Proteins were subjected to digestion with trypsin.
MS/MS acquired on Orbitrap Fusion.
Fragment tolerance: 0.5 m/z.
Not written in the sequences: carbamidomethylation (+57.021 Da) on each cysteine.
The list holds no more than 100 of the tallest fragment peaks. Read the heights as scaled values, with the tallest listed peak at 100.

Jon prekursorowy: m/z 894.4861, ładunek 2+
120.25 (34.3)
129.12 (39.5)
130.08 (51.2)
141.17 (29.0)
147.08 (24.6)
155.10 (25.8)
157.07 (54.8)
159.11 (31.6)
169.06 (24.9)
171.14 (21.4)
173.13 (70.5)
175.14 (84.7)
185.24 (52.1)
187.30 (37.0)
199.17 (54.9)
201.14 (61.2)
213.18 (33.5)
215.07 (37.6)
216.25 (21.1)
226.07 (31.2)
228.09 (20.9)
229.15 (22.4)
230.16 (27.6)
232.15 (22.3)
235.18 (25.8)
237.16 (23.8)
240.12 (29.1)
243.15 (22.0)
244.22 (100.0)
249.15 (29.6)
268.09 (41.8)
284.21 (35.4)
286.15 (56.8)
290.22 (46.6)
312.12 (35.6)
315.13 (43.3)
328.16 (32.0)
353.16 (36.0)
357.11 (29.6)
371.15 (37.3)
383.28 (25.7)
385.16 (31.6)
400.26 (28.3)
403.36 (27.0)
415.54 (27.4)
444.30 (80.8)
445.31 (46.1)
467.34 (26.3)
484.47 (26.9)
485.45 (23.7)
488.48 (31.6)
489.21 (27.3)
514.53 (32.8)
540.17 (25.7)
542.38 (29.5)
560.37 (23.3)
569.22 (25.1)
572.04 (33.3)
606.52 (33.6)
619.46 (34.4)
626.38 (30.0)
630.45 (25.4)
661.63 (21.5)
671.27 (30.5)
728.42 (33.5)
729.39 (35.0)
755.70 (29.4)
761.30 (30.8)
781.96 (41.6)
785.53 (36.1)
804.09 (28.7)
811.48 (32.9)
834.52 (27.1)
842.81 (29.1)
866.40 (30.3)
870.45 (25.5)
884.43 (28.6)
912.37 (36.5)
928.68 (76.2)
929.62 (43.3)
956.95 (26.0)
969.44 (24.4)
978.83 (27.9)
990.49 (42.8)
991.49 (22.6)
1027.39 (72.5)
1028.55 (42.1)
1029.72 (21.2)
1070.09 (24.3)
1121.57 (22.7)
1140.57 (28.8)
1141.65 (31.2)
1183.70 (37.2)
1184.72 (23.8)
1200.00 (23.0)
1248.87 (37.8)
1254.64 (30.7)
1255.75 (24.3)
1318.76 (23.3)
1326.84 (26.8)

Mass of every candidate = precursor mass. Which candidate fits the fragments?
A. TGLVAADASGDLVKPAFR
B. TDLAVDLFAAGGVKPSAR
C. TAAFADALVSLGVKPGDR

Pick C, TAAFADALVSLGVKPGDR. Looking at matched b and y ions, we get 3 for A, 3 for B and 15 for C.

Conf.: 0.99
Assignments: 175.14 y1, 290.22 y2, 444.30 y4, 728.42 y7, 928.68 y9, 514.53 y10++, 606.52 y12++, 1326.84 y13, 173.13 b2, 244.22 b3, 761.30 b8, 155.10 b2-H2O, 630.45 b7-H2O, 120.25 imm F, 929.62 y9 M+1